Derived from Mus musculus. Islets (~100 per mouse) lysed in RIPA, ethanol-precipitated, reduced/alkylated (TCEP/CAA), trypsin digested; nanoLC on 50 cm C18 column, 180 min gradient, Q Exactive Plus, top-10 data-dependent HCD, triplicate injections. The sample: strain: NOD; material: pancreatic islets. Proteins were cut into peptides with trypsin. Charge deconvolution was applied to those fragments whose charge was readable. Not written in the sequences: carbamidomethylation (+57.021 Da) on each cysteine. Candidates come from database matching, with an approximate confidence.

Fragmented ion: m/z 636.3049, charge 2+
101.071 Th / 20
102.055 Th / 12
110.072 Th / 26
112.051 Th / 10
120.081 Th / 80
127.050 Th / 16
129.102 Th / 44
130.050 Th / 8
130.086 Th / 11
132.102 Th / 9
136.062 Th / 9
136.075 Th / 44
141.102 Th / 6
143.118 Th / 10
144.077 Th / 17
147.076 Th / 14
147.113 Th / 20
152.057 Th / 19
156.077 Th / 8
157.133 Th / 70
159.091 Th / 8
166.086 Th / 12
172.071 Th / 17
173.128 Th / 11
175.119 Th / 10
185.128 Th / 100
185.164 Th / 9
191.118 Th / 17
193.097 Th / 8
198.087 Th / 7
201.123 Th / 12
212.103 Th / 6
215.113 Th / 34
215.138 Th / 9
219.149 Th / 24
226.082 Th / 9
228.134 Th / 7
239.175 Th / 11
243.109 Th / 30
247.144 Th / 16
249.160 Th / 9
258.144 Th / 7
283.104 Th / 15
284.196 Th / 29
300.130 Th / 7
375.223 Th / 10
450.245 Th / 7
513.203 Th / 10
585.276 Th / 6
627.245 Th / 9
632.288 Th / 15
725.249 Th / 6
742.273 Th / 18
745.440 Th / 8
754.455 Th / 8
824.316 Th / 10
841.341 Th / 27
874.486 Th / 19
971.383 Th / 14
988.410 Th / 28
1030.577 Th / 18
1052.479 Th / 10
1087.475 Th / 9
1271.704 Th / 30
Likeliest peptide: ALVFVDNHDNQ (99%)
Mods: none; Formula: C55H82N16O19; Monoisotopic mass: 1270.5942 Da; Precursor error: +0.8 ppm; Explained intensity: 48%; Backbone bonds with an ion: 7 of 10; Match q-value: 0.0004; Cleavage: one end was not made by the enzyme; Residues the ladder does not order: A1-L2, H8-N10
Explained peaks:
101.071 Th / 20 "immonium Q"
102.055 Th / 12 "?"
110.072 Th / 26 "immonium H"
112.051 Th / 10 "?"
120.081 Th / 80 "immonium F"
127.050 Th / 16 "?"
129.102 Th / 44 "?"
130.050 Th / 8 "y1-NH3"
130.086 Th / 11 "?"
132.102 Th / 9 "?"
136.062 Th / 9 "?"
136.075 Th / 44 "?"
141.102 Th / 6 "?"
143.118 Th / 10 "?"
144.077 Th / 17 "?"
147.076 Th / 14 "y1"
147.113 Th / 20 "?"
152.057 Th / 19 "?"
156.077 Th / 8 "?"
157.133 Th / 70 "a2"
159.091 Th / 8 "?"
166.086 Th / 12 "?"
172.071 Th / 17 "?"
173.128 Th / 11 "?"
175.119 Th / 10 "?"
185.128 Th / 100 "b2"
185.164 Th / 9 "?"
191.118 Th / 17 "?"
193.097 Th / 8 "?"
198.087 Th / 7 "?"
201.123 Th / 12 "?"
212.103 Th / 6 "?"
215.113 Th / 34 "?"
215.138 Th / 9 "?"
219.149 Th / 24 "internal VF-CO"
226.082 Th / 9 "?"
228.134 Th / 7 "?"
239.175 Th / 11 "?"
243.109 Th / 30 "y2-H2O"
247.144 Th / 16 "internal VF"
249.160 Th / 9 "?"
258.144 Th / 7 "?"
283.104 Th / 15 "?"
284.196 Th / 29 "b3"
300.130 Th / 7 "?"
375.223 Th / 10 "?"
450.245 Th / 7 "?"
513.203 Th / 10 "y4"
585.276 Th / 6 "?"
627.245 Th / 9 "y5"
632.288 Th / 15 "?"
725.249 Th / 6 "y6-NH3"
742.273 Th / 18 "y6"
745.440 Th / 8 "?"
754.455 Th / 8 "?"
824.316 Th / 10 "y7-NH3"
841.341 Th / 27 "y7"
874.486 Th / 19 "?"
971.383 Th / 14 "y8-NH3"
988.410 Th / 28 "y8"
1030.577 Th / 18 "?"
1052.479 Th / 10 "?"
1087.475 Th / 9 "y9"
1271.704 Th / 30 "?"